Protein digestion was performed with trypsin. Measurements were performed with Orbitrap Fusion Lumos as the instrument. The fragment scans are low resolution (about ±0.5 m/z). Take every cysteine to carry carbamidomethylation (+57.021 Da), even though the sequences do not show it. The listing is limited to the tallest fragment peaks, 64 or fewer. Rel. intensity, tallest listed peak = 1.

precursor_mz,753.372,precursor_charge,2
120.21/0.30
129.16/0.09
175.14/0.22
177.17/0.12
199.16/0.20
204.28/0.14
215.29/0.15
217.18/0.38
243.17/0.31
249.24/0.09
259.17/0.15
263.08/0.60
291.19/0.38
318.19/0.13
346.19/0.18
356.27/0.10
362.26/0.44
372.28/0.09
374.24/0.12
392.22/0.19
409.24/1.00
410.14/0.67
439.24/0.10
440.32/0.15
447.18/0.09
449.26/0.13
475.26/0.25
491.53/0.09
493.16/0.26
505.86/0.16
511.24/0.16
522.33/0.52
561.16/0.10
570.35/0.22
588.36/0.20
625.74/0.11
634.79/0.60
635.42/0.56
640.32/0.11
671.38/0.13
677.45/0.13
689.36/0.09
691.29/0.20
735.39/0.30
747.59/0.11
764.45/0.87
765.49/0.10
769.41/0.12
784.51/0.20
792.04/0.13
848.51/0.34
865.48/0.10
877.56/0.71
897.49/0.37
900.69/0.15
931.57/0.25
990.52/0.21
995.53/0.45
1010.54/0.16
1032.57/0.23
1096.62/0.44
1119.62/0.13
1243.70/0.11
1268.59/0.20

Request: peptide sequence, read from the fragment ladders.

Precursor neutral mass is 1504.729 Da (m/z 753.372, charge state 2+).

With water plus a proton (19.018) as the starting point, the y ladder from the C-terminus reads:
y2 204.28: +185.26 = a gap that fits A + N, or G + K/Q (order open)
y3 291.19: +86.91 = S
y4 362.26: +71.07 = A
y5 475.26: +113.00 = L/I
y6 588.36: +113.10 = L/I
y7 735.39: +147.03 = a mass that would fit F, or M(+15.99)
y8 848.51: +113.12 = L/I
y9 995.53: +147.02 = F
y10 1096.62: +101.09 = T
y11 1243.70: +147.08 = F
MH+ exceeds the last y ion by 262.04, corresponding to a gap that fits D + F, or D + M(+15.99), or M + M, or V + Y (order open)

For the b series, read from the N-terminus and start from a proton (1.007):
b2 263.08: +262.07 = a gap that fits D + F, or D + M(+15.99), or M + M, or V + Y (order open)
b4 511.24: +248.16 = a gap that fits F + T, or M(+15.99) + T (order open)

So far the sequence reads <262.07>FTFL<147.03>LLAS<185.26>, with masses in place of the unread parts. Leu and Ile weigh the same, so both are written L.

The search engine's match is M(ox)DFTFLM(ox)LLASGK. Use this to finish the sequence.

- M(ox)D: calculated 262.062, observed 262.07
- M(ox): calculated 147.035, observed 147.03
- GK: calculated 185.116, observed 185.26
Whole peptide: calculated 1504.731 Da, measured 1504.729.

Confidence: almost certain, 99%
Labelled peaks:
- 263.08: b2
- 995.53: y9
- 362.26: y4
- 1096.62: y10
- 291.19: y3
- 848.51: y8
- 735.39: y7
- 493.16: b4-H2O
- 475.26: y5
- 570.35: y6-H2O
- 588.36: y6
- 392.22: b3-H2O
- 511.24: b4
- 204.28: y2
- 640.32: b5-H2O
- 1243.70: y11
- 129.16: y1-H2O